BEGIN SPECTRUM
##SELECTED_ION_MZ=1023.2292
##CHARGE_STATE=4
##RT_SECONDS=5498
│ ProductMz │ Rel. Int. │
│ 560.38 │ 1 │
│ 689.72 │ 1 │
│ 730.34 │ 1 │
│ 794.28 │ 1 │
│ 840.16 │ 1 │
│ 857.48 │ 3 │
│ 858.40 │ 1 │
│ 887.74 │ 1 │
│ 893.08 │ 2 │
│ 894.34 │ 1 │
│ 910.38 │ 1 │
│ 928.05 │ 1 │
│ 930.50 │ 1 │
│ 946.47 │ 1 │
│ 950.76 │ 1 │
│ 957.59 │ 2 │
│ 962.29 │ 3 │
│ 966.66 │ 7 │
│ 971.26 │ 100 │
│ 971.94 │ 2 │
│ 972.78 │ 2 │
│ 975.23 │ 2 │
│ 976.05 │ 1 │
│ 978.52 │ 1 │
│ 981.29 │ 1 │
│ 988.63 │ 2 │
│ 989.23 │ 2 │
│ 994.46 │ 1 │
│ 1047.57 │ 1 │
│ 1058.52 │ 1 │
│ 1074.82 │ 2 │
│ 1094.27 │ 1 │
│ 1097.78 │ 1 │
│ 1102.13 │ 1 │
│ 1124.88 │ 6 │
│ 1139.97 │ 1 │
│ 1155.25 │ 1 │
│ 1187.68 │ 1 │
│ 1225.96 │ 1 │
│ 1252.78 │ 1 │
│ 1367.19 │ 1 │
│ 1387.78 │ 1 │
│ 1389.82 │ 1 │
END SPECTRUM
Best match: TFVLPTDFPHDYGFM[Oxidation]M[Oxidation]GGTGRSGKVENFVTSSTTMSR (35%); or TFVLPTDFPHDYGFM[Oxidation]MGGTGRSGKVENFVTSSTTM[Oxidation]SR (15%); or TFVLPTDFPHDYGFMM[Oxidation]GGTGRSGKVENFVTSSTTM[Oxidation]SR (10%)
Peak assignments (best match): 966.66 b16^2+

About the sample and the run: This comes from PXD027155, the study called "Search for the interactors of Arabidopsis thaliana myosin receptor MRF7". Species of origin: Arabidopsis thaliana. Experimental condition: strain: Col-0; material: whole seedlings; genotype: overexpression of GFP-ΔMRF7 (lacking DUF593); treatment: GFP-Trap pull-down; time: 2 weeks; medium: half-strength MS agar; extract: GFP-Trap co-immunoprecipitate, in-gel trypsin digest. Proteolytic enzyme: trypsin. Instrument and fragmentation method: LTQ Orbitrap Velos, CID. Fragment m/z values are accurate only to about 0.5.